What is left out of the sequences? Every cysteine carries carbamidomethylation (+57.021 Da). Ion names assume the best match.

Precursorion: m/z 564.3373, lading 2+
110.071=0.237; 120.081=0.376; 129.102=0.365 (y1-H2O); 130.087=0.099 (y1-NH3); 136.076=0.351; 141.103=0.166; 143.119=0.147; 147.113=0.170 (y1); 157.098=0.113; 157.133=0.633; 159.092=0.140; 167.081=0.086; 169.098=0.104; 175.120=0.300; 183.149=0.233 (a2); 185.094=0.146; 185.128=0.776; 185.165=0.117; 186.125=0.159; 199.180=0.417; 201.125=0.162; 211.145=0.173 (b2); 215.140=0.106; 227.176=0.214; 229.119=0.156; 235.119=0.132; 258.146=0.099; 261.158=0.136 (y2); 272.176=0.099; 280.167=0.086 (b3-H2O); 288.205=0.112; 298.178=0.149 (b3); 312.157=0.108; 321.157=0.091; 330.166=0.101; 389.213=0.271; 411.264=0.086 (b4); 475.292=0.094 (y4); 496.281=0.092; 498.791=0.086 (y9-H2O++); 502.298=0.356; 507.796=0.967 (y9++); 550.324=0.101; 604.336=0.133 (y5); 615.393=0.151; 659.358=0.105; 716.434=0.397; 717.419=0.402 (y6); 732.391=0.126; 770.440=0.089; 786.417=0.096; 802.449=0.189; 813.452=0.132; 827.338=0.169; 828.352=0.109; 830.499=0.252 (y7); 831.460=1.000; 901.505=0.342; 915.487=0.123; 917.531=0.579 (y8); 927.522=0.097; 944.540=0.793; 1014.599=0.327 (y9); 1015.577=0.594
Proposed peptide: IPSIIETLNK (high)
Chemical formula: C51H90N12O16
Precursor mass error: +0.2 ppm
Matched intensity: 28%
Backbone bonds with an ion: 8 of 9
Precursor neutral mass: 1126.660 Da
Residues whose order the peaks leave open: T7-L8

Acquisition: Organism(s): Scophthalmus maximus. Sample conditions: material: liver lipid droplets; time: 48 hours post-injection; treatment: PBS injection (control). Enzyme used for proteolysis: trypsin. Instrument = Q Exactive HF; fragmentation = HCD.